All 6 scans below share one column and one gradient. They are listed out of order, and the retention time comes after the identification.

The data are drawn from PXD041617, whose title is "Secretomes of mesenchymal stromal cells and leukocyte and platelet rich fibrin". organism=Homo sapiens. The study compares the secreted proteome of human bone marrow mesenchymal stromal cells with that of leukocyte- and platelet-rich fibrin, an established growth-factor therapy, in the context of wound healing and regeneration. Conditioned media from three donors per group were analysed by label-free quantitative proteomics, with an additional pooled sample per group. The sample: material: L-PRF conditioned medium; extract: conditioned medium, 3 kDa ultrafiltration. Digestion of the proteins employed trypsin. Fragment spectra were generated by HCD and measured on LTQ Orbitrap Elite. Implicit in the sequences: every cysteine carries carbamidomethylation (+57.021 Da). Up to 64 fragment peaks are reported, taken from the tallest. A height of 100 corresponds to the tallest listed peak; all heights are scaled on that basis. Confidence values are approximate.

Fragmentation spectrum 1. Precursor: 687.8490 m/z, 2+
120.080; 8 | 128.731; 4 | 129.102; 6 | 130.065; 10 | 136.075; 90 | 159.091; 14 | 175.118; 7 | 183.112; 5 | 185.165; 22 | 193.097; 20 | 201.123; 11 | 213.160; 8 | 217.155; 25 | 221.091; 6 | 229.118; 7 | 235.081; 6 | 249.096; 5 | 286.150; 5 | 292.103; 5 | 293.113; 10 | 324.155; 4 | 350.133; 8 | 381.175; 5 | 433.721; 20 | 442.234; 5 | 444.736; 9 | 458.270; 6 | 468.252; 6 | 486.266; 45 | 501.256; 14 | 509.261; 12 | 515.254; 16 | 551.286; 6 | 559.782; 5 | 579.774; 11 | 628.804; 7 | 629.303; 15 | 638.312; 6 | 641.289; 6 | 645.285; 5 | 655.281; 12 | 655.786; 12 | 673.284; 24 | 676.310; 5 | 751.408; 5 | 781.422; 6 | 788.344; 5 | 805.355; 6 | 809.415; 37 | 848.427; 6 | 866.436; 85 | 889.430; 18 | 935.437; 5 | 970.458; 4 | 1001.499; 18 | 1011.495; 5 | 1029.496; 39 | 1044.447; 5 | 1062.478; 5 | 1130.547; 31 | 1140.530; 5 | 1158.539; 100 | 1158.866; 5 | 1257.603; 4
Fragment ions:
- 217.155: y2 +VV
- 509.261: y4 +YE
- 889.430: y8
- 286.150: b2 +ER
- 486.266: b4 +VT
- 809.415: b7 +PPE
- 866.436: b8 +G
- 433.721: b8^2
- 1029.496: b9 +Y
- 515.254: b9^2
- 1158.539: b10 +E
- 579.774: b10^2
- 1257.603: b11 +V
- 629.303: b11^2
- 468.252: b4-18
- 848.427: b8-18
- 1011.495: b9-18
- 1140.530: b10-18
- 458.270: a4
- 781.422: a7
- 1001.499: a9
- 1130.547: a10
- 183.112: internal-VT-18
- 193.097: internal-GY-28
- 201.123: internal-VT
- 221.091: internal-GY
- 229.118: internal-EV
- 293.113: internal-YE
- 324.155: internal-PPE
- 350.133: internal-EGY
- 381.175: internal-PPEG
- 673.284: internal-PPEGYE
- 136.075: immonium Y
Peptide candidates:
1) ERVTPPEGYEVV, almost certain
RT (min): 60.5

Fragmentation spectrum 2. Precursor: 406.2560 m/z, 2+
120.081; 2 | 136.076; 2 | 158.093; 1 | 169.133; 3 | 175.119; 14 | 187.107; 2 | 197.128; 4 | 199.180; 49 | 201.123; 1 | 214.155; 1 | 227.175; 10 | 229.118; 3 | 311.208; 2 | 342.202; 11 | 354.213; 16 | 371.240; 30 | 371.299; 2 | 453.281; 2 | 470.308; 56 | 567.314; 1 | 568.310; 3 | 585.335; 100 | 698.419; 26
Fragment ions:
- 175.119: y1 +R
- 371.240: y3 +PV
- 470.308: y4 +V
- 585.335: y5 +D
- 698.419: y6 +L
- 227.175: b2 +LL
- 342.202: b3 +D
- 158.093: y1-17
- 354.213: y3-17
- 453.281: y4-17
- 568.310: y5-17
- 199.180: a2
- 169.133: internal-VP-28
- 197.128: internal-VP
- 201.123: internal-LD-28
- 229.118: internal-LD
Peptide candidates:
1) LLDVPVR, almost certain
RT (min): 53.5

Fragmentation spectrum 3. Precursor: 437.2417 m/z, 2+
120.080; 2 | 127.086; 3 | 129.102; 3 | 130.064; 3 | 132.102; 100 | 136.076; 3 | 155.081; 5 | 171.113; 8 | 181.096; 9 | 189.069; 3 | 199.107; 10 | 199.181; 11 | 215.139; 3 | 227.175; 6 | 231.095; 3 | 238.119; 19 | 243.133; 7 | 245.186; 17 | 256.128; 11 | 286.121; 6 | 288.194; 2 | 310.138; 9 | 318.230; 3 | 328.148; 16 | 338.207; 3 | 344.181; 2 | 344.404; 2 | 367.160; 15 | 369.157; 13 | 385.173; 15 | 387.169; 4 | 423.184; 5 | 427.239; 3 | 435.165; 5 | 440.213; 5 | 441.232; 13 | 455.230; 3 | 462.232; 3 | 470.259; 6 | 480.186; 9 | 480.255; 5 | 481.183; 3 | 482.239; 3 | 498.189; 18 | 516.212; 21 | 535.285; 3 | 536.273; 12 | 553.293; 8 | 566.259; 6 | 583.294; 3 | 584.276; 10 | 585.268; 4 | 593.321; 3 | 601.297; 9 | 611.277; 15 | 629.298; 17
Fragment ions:
- 132.102: y1 +I
- 245.186: y2 +L
- 189.069: b2 +MG
- 286.121: b3 +P
- 387.169: b4 +T
- 516.212: b5 +E
- 629.298: b6 +L
- 227.175: y2-18
- 369.157: b4-18
- 601.297: a6
- 238.119: internal-GPT-18
- 256.128: internal-GPT
- 310.138: internal-PTE-18
- 328.148: internal-PTE
- 344.181: internal-TEL
- 385.173: internal-GPTE
- 441.232: internal-PTEL
Peptide candidates:
1) MGPTELLI, almost certain
RT (min): 127.8

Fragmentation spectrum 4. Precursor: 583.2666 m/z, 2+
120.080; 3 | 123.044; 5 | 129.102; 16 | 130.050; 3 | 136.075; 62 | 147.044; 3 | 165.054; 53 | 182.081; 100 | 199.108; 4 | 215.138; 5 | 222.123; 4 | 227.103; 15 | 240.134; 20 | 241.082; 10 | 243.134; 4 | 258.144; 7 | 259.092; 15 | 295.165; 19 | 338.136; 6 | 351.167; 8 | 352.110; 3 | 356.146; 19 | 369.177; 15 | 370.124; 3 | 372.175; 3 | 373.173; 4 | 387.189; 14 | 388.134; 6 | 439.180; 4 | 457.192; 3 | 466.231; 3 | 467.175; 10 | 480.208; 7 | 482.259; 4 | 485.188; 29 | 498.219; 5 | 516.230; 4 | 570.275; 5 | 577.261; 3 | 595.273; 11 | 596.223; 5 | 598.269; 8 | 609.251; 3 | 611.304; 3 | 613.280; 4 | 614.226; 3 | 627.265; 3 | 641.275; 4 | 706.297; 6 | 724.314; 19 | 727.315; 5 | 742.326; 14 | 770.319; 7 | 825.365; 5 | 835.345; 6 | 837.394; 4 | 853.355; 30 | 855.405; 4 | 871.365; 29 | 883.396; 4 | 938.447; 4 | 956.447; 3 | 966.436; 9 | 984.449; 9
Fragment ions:
- 182.081: y1 +Y
- 295.165: y2 +L
- 258.144: b2 +EK
- 387.189: b3 +E
- 613.280: b5 +PE
- 742.326: b6 +E
- 871.365: b7 +E
- 984.449: b8 +L
- 240.134: b2-18
- 369.177: b3-18
- 466.231: b4-18
- 595.273: b5-18
- 724.314: b6-18
- 853.355: b7-18
- 966.436: b8-18
- 199.108: internal-EP-28
- 215.138: internal-EL-28
- 227.103: internal-EP
- 241.082: internal-EE-18
- 243.134: internal-EL
- 259.092: internal-EE
- 338.136: internal-EPE-18
- 356.146: internal-EPE
- 370.124: internal-EEE-18
- 372.175: internal-EEL
- 388.134: internal-EEE
- 485.188: internal-EPEE
- 598.269: internal-PEEEL
- 136.075: immonium Y
Peptide candidates:
1) EKEPEEELY, almost certain
RT (min): 38.6

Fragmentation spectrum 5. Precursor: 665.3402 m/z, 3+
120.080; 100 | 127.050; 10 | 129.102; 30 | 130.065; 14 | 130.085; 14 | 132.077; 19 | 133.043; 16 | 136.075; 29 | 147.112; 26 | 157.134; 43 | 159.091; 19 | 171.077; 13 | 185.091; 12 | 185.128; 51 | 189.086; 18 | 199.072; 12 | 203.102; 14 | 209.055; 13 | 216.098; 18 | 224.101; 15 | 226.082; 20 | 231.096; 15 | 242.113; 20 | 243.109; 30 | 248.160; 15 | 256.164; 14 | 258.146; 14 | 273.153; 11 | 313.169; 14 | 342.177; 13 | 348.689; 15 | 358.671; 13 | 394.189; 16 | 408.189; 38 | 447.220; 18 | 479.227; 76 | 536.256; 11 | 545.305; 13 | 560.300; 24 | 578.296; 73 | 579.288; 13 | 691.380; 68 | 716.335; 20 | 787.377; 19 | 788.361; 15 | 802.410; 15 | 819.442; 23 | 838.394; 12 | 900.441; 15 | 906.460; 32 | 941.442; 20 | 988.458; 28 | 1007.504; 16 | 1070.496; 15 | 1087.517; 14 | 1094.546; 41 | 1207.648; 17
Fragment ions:
- 147.112: y1 +K
- 248.160: y2 +T
- 408.189: y3 +C
- 479.227: y4 +A
- 578.296: y5 +V
- 691.380: y6 +L
- 819.442: y7 +Q
- 906.460: y8 +S
- 1007.504: y9 +T
- 1094.546: y10 +S
- 1207.648: y11 +L
- 185.128: b2 +IA
- 256.164: b3 +A
- 716.335: b7
- 787.377: b8 +A
- 129.102: y1-18
- 130.085: y1-17
- 802.410: y7-17
- 157.134: a2
- 171.077: internal-ST-18
- 189.086: internal-ST
- 216.098: internal-SQ
- 133.043: immonium C(cam)
Peptide candidates:
1) IAAATQCALSTSQLVACTK, almost certain
RT (min): 72.0

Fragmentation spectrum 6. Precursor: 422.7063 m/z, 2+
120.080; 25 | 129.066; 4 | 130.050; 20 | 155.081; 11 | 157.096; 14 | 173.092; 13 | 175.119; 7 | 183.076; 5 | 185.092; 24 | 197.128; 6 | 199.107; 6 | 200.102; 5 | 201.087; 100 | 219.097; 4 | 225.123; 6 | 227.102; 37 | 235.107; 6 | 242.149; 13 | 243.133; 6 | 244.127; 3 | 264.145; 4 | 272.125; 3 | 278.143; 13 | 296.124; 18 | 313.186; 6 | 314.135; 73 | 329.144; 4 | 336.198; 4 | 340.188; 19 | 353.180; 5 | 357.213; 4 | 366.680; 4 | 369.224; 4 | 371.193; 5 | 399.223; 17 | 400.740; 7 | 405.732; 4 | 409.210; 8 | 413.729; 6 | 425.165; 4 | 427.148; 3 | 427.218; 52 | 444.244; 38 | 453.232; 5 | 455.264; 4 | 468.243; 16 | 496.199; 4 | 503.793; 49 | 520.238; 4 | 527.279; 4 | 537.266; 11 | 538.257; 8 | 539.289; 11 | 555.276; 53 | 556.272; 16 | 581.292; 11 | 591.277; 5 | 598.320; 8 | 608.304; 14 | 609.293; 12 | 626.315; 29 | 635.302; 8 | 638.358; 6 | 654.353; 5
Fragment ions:
- 219.097: y2 +EA
- 185.092: b2 +SP
- 314.135: b3 +E
- 427.218: b4 +L
- 555.276: b5 +Q
- 626.315: b6 +A
- 201.087: y2-18
- 272.125: y3-18
- 296.124: b3-18
- 409.210: b4-18
- 537.266: b5-18
- 608.304: b6-18
- 609.293: b6-17
- 157.096: a2
- 399.223: a4
- 527.279: a5
- 598.320: a6
- 199.107: internal-PE-28
- 200.102: internal-QA
- 225.123: internal-EL-18
- 227.102: internal-PE
- 242.149: internal-LQ
- 243.133: internal-EL
- 313.186: internal-LQA
- 329.144: internal-QAE
- 340.188: internal-PEL
- 353.180: internal-ELQ-18
- 371.193: internal-ELQ
- 468.243: internal-PELQ
Peptide candidates:
1) SPELQAEA, highly likely
RT (min): 35.4